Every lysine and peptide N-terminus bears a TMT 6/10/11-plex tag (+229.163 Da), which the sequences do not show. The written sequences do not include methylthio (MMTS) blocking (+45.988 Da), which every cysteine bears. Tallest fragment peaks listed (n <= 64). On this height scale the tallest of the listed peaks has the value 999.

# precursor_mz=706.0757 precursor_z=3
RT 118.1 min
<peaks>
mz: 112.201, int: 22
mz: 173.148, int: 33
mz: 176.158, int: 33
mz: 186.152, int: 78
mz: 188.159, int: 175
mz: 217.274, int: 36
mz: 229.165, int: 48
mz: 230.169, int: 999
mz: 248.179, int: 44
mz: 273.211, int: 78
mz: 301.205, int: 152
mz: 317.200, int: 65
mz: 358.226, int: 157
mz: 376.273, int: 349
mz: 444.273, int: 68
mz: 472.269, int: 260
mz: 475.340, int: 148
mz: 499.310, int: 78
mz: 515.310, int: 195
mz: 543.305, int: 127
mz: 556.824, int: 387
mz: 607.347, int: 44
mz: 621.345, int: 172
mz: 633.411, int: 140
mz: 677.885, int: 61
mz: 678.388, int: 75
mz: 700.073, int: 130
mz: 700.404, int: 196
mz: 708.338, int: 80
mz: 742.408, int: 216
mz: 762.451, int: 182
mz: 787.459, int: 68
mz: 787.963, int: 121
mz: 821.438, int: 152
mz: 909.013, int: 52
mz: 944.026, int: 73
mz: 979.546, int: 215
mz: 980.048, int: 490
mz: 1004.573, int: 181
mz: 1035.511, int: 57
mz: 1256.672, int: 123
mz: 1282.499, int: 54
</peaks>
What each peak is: 376.273 -> y1 +K | 475.340 -> y2 +V | 633.411 -> y4 +SA | 762.451 -> y5 +E | 1004.573 -> y7 +EI | 787.459 -> y10²⁺ +PKD | 301.205 -> b1 +A | 358.226 -> b2 +G | 472.269 -> b3 +N | 543.305 -> b4 +A | 499.310 -> b6²⁺ +PK | 556.824 -> b7²⁺ +D | 621.345 -> b8²⁺ +E | 677.885 -> b9²⁺ +I | 742.408 -> b10²⁺ +E | 821.438 -> b12²⁺ +SA | 273.211 -> a1 | 444.273 -> a3 | 515.310 -> a4 | 700.073 -> precursor-H2O³⁺ | 700.404 -> precursor-NH3³⁺ | 230.169 -> whole tag | 678.388 -> b9²⁺ 13C | 787.963 -> y10²⁺ 13C
Putative IDs:
1. AGNAPKDEIESAVK	firm
Mods: only the fixed ones; Monoisotopic mass: 2115.2144 Da; Precursor mass error: -4.3 ppm

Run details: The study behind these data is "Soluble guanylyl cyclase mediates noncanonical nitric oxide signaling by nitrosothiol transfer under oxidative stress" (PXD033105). Species in the dataset: Mus musculus and Rattus norvegicus. Cleaved with trypsin. The data come from Q Exactive HF.